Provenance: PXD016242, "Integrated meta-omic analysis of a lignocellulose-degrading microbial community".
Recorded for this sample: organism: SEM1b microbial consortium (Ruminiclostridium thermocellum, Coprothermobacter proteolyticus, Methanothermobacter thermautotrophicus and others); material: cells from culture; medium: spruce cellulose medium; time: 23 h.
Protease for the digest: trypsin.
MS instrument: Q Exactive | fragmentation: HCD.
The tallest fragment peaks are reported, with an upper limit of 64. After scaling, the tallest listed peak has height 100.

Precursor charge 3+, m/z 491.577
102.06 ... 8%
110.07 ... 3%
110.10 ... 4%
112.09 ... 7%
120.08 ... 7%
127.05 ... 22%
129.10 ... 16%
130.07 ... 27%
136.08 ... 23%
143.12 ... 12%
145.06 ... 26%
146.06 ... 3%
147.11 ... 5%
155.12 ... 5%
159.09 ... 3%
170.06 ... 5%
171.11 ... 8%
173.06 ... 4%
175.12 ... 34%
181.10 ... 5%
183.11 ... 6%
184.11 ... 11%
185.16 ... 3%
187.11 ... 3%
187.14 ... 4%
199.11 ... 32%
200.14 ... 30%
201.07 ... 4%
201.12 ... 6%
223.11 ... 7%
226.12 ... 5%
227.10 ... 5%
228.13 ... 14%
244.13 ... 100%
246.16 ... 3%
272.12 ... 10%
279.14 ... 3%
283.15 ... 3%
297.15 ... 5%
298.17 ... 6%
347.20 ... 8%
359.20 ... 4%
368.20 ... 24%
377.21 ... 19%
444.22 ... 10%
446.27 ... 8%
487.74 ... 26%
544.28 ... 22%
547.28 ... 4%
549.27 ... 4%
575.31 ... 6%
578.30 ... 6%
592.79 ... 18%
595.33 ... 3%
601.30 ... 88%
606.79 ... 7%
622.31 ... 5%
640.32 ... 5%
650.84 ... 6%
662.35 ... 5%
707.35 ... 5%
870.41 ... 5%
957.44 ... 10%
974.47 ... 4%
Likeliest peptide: (+57.02)-DVNLSYEYTRR, probability 85%; or other, probability 15%
PTMs: carbamidomethylation on the N-terminus | Calculated monoisotopic mass: 1471.7056 Da | Intensity explained: 60% | Protein: Malic protein NAD-binding protein (Cthe_0344, A3DCA3) | Residues: 50-60 | Residues whose order the peaks leave open: Y6-E7, Y8-R10
Interpreted peaks:
175.12 → y1+
595.33 → y4+
298.17 → y4++
444.22 → y6++
974.47 → y7+
487.74 → y7++
544.28 → y8++
601.30 → y9++
650.84 → y10++
173.06 → b1+
272.12 → b2+
578.30 → y4-NH3+
707.35 → y5-NH3+
870.41 → y6-NH3+
957.44 → y7-NH3+
592.79 → y9-NH3++
145.06 → a1+
244.13 → a2+
183.11 → int(LS-H2O)
200.14 → int(NL-CO)
201.12 → int(LS)
228.13 → int(NL)
102.06 → imm. E
112.09 → imm. R-NH3
136.08 → imm. Y